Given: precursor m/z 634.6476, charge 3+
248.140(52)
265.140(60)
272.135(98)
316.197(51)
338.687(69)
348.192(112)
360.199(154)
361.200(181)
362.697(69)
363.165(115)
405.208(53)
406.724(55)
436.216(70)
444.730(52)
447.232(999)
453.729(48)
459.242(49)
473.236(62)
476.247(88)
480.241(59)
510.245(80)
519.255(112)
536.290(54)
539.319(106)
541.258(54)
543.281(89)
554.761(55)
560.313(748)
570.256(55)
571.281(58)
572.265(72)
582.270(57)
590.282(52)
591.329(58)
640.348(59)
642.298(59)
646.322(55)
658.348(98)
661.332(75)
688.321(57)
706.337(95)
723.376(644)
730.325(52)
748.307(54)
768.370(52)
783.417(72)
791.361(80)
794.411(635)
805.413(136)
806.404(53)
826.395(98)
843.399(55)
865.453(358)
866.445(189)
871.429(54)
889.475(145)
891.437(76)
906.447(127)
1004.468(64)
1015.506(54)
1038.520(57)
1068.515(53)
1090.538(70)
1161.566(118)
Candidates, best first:
  AIFQSIETM(ox)AAYISANR | fairly confident
PTMs: oxidation on M9
Chemical formula: C83H132N22O27S
Matched intensity: 53%
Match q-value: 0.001
Protein: Acyl carrier protein (acpP_3, A0A1G5BTA0)
Location: 67-83
Observed mass: 1900.921 Da
Peak identities:
248.140(52) <none>
265.140(60) <none>
272.135(98) <y2-NH3>
316.197(51) <none>
338.687(69) <none>
348.192(112) <internal AYI>
360.199(154) <y3>
361.200(181) <none>
362.697(69) <none>
363.165(115) <internal FQS>
405.208(53) <none>
406.724(55) <none>
436.216(70) <none>
444.730(52) <none>
447.232(999) <y4>
453.729(48) <none>
459.242(49) <none>
473.236(62) <none>
476.247(88) <internal IFQS>
480.241(59) <none>
510.245(80) <none>
519.255(112) <none>
536.290(54) <none>
539.319(106) <none>
541.258(54) <none>
543.281(89) <y5-NH3>
554.761(55) <none>
560.313(748) <y5>
570.256(55) <none>
571.281(58) <none>
572.265(72) <none>
582.270(57) <none>
590.282(52) <none>
591.329(58) <none>
640.348(59) <none>
642.298(59) <none>
646.322(55) <none>
658.348(98) <none>
661.332(75) <none>
688.321(57) <none>
706.337(95) <none>
723.376(644) <y6>
730.325(52) <none>
748.307(54) <none>
768.370(52) <none>
783.417(72) <none>
791.361(80) <none>
794.411(635) <y7>
805.413(136) <none>
806.404(53) <none>
826.395(98) <none>
843.399(55) <none>
865.453(358) <y8>
866.445(189) <none>
871.429(54) <none>
889.475(145) <none>
891.437(76) <none>
906.447(127) <none>
1004.468(64) <none>
1015.506(54) <none>
1038.520(57) <none>
1068.515(53) <none>
1090.538(70) <b10-H2O>
1161.566(118) <b11-H2O>

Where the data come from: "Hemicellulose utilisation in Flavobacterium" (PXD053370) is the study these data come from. Sample from Flavobacterium sp. F52. Conditions of this sample: material: whole cells; medium: minimal A medium with glucose. Protein cleavage by trypsin. The peptides were measured on Orbitrap Fusion.